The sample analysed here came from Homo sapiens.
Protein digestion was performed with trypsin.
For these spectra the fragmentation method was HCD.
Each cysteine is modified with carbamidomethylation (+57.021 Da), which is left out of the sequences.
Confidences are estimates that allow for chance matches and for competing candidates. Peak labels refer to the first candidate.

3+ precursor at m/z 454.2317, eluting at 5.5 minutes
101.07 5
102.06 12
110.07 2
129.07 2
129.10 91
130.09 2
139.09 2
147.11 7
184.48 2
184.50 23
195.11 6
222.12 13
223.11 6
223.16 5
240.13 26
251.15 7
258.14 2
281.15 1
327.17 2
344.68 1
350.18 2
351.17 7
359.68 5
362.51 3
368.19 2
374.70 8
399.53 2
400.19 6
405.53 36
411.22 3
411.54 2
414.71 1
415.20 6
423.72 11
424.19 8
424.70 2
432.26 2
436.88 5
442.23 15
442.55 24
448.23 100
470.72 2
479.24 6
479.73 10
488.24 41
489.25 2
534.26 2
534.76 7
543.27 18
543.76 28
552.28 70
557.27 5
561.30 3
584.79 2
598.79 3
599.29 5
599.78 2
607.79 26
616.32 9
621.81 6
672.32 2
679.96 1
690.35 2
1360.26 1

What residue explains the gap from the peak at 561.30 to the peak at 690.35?
They sit 129.05 apart, and that matches glutamate (E) (residue mass 129.04).

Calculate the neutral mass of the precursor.
1359.673 Da, which is the difference m/z − 1.00728 multiplied by 3.

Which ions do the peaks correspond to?
y1	147.11
y3	432.26
y4	561.30
y4^2	281.15
y5	690.35
y6^2	423.72
y8^2	552.28
y9^2	616.32
y9^3	411.22
b2	258.14
b8^2	543.27
b9^2	607.79
y1-18	129.10
y1-17	130.09
y5-18	672.32
y7-18^2	479.24
y7-17^2	479.73
y8-17^2	543.76
b2-18	240.13
b3-18	368.19
b5-18^2	327.17
b8-18^2	534.26
b8-17^2	534.76
b9-18^2	598.79
a1	102.06
prec-18^3	448.23
immonium Q	101.07

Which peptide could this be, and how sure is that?
EKQEREEREK, very strong